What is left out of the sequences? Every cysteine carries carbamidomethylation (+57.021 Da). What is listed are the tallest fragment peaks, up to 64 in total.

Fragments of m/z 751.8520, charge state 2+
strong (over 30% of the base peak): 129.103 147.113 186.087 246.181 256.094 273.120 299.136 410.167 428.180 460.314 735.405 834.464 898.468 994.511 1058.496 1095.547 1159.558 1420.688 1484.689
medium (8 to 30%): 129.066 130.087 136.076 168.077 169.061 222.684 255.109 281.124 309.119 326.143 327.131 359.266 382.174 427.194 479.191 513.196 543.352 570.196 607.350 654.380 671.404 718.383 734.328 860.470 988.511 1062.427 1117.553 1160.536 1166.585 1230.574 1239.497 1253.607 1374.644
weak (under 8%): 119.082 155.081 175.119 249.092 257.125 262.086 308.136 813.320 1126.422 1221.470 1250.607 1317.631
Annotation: [(147.113, "y1 +K"), (246.181, "y2 +V"), (359.266, "y3 +L"), (460.314, "y4 +T"), (607.350, "y5 +M(+15.99)"), (735.405, "y6 +Q"), (898.468, "y7 +Y"), (1058.496, "y8 +C"), (1159.558, "y9 +T"), (1230.574, "y10 +A"), (1317.631, "y11 +S"), (1374.644, "y12 +G"), (186.087, "b2 +QG"), (273.120, "b3 +S"), (129.103, "y1-H2O"), (130.087, "y1-NH3"), (543.352, "y5-CH4SO"), (718.383, "y6-NH3"), (994.511, "y8-CH4SO"), (1095.547, "y9-CH4SO"), (1166.585, "y10-CH4SO"), (168.077, "b2-H2O"), (169.061, "b2-NH3"), (255.109, "b3-H2O"), (256.094, "b3-NH3"), (326.143, "b4-H2O"), (327.131, "b4-NH3"), (427.194, "b5-H2O"), (428.180, "b5-NH3"), (1126.422, "b10-H2O"), (1239.497, "b11-H2O"), (249.092, "internal M(+15.99)T"), (262.086, "internal TC"), (136.076, "imm Y")]
Call: QGSATCYQM(+15.99)TLVK
Certainty: firm
Mods: oxidation on M9
Calculated monoisotopic mass: 1501.6905 Da
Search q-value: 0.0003
Species: Sordaria macrospora
Measured neutral mass: 1501.689 Da

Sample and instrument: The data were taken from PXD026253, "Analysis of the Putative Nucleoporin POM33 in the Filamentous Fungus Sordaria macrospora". Sampled organism(s): Sordaria macrospora. Sample conditions: material: mycelium; medium: biomalt maize medium (BMM), liquid; time: 3 days growth; extract: anti-TagRFP-T pulldown, in-gel tryptic digest. The proteins underwent trypsin digestion. Mass spectrometer used: Q Exactive HF. Charge deconvolution was applied to those fragments whose charge was readable.